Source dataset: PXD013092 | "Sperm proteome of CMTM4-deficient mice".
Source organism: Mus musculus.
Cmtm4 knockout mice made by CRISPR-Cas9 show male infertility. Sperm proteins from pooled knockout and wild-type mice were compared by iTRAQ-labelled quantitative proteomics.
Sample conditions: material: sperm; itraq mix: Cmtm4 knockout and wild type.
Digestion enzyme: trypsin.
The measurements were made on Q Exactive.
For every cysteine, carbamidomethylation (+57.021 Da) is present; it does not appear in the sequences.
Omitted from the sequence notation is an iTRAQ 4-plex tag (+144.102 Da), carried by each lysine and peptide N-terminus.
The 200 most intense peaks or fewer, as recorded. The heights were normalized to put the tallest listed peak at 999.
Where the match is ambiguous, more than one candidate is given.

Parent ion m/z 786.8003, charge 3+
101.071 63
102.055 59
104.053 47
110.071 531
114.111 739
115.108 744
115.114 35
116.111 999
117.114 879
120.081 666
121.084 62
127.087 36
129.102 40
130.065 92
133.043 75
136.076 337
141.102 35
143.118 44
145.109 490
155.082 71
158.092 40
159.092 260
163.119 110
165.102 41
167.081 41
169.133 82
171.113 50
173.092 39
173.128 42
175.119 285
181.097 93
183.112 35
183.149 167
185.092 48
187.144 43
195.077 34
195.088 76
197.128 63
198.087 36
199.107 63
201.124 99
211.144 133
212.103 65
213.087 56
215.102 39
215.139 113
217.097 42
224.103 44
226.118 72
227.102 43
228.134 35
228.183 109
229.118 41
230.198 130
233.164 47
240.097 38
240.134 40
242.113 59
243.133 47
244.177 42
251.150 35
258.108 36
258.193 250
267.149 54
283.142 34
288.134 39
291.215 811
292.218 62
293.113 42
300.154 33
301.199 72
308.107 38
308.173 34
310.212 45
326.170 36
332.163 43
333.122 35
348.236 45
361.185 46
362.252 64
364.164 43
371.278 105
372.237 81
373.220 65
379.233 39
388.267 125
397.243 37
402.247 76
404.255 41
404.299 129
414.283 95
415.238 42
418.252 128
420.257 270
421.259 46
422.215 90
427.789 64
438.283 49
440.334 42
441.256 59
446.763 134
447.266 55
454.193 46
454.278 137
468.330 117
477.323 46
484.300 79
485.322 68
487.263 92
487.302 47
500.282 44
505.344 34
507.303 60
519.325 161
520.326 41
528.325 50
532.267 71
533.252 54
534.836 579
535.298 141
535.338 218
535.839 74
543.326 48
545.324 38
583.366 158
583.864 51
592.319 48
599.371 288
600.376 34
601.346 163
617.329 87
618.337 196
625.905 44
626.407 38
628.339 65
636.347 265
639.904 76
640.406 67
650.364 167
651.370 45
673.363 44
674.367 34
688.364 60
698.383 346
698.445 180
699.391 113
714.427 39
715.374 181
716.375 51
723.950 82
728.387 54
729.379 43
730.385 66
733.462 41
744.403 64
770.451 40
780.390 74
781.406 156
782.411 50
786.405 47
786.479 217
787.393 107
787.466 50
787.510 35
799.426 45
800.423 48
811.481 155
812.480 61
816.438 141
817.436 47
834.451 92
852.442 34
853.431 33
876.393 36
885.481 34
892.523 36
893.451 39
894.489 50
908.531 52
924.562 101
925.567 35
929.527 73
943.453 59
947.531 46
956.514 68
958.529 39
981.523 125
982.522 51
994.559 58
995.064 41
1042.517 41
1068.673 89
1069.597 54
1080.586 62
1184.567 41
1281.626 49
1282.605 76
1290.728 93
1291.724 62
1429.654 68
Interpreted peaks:
291.215 → y1
420.257 → y2
519.325 → y3
650.364 → y4
781.406 → y5
894.489 → y6
981.523 → y7
1080.586 → y8
1290.728 → y10
994.559 → y15++
258.193 → b1
371.278 → b2
468.330 → b3
427.789 → b5++
477.323 → b6++
1068.673 → b7
534.836 → b7++
583.366 → b8++
639.904 → b9++
402.247 → y2-H2O
744.403 → y12-NH3++
723.950 → b11-H2O++
230.198 → a1
440.334 → a3
310.212 → int PLV
326.170 → int DPL
332.163 → int SLM
397.243 → int PLVS
484.300 → int PNK
487.302 → int KVD
601.346 → int NKVD
102.055 → imm(E)
104.053 → imm(M)
145.109 → whole tag
114.111 → reporter ion
115.108 → reporter ion
115.114 → reporter ion
116.111 → reporter ion
117.114 → reporter ion
292.218 → y1 isotope
421.259 → y2 isotope
520.326 → y3 isotope
535.338 → b7++ isotope
535.839 → b7++ 2nd isotope
583.864 → b8++ isotope
640.406 → b9++ isotope
651.370 → y4 isotope
782.411 → y5 isotope
982.522 → y7 isotope
995.064 → y15++ isotope
1291.724 → y10 isotope
Best match: ILPNKVDPLVSLMMVEK
Match probability: 99%
Monoisotopic mass: 2357.3792 Da | Mass error: -0.0 ppm | Intensity explained: 43% | Bonds covered: 15 of 16 | Protein: 26S proteasome regulatory subunit 8 (Psmc5, P62196) | Position in protein: 126-142 | Observed mass: 2357.379 Da | Order taken from the database: N4-K5